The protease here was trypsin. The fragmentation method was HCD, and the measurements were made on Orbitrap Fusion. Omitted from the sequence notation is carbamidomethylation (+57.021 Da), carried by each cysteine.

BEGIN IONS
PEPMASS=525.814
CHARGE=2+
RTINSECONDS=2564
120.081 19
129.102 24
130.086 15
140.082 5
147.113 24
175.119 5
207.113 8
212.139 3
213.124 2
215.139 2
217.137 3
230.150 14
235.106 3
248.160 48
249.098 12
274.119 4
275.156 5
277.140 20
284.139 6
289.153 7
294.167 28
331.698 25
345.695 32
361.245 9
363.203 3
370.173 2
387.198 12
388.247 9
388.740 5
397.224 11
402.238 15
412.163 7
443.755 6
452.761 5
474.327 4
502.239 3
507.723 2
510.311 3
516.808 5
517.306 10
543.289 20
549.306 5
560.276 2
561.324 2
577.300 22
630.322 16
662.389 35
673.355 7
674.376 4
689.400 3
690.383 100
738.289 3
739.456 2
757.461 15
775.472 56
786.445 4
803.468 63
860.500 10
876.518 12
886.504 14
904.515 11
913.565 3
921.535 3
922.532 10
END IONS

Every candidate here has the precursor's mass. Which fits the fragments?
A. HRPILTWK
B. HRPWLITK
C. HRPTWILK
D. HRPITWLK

B: HRPWLITK. The counts of b and y ions that match are 6 for A, 15 for B, 6 for C and 6 for D.

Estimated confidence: 99%
Fragment matches: 690.383: b5 | 803.468: b6 | 775.472: a6 | 248.160: y2 | 662.389: a5 | 345.695: b5(2+) | 294.167: b2 | 147.113: y1 | 129.102: y1-H2O | 577.300: b4 | 277.140: b2-NH3 | 130.086: y1-NH3 | 757.461: y6 | 402.238: b6(2+) | 230.150: y2-H2O | 886.504: b7-H2O | 876.518: a7 | 397.224: int PWL | 904.515: b7 | 517.306: precursor-NH3(2+) | 361.245: y3 | 673.355: b5-NH3 | 289.153: b4(2+) | 284.139: int PW | 443.755: b7-H2O(2+) | 516.808: precursor-H2O(2+) | 452.761: b7(2+) | 549.306: a4 | 786.445: b6-NH3 | 474.327: y4 | 913.565: y7 | 510.311: int PWLI | 560.276: b4-NH3 | 739.456: y6-H2O | 215.139: int IT